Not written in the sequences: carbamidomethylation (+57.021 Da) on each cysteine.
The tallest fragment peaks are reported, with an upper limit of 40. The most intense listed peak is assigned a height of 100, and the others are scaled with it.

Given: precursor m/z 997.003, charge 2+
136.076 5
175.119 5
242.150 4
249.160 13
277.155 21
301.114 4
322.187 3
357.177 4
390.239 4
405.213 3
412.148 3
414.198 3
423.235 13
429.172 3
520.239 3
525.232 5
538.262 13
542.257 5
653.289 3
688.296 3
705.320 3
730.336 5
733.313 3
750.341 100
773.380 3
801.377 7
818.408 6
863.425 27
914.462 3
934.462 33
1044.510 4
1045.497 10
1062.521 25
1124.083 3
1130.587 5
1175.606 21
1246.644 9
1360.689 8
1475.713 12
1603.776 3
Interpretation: LYLQDNALQALPDDTFR - 99%
Modifications: none; Elemental formula: C89H137N23O29; Bond coverage: 15 of 16; Protein: Reticulon-4 receptor (RTN4R, Q9BZR6); Location: 159-175; Organism: Homo sapiens; Precursor neutral mass: 1991.991 Da
Fragment annotation:
136.076 5 Imm-Y
175.119 5 y1
242.150 4 int(LQ)
249.160 13 a2
277.155 21 b2
301.114 4 int(DNA)
322.187 3 y2
357.177 4 int(LQD)
390.239 4 b3
405.213 3 int(YLQ)
412.148 3 unknown
414.198 3 int(DNAL)
423.235 13 y3
429.172 3 int(QDNA)
520.239 3 int(YLQD)
525.232 5 unknown
538.262 13 y4
542.257 5 unknown
653.289 3 y5
688.296 3 unknown
705.320 3 unknown
730.336 5 b6-NH3
733.313 3 y6-NH3
750.341 100 y6
773.380 3 unknown
801.377 7 b7-NH3
818.408 6 b7
863.425 27 y7
914.462 3 b8-NH3
934.462 33 y8
1044.510 4 y9-H2O
1045.497 10 y9-NH3
1062.521 25 y9
1124.083 3 unknown
1130.587 5 b10
1175.606 21 y10
1246.644 9 y11
1360.689 8 y12
1475.713 12 y13
1603.776 3 y14

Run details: The sample was obtained from Homo sapiens. The peptide ions were fragmented by HCD.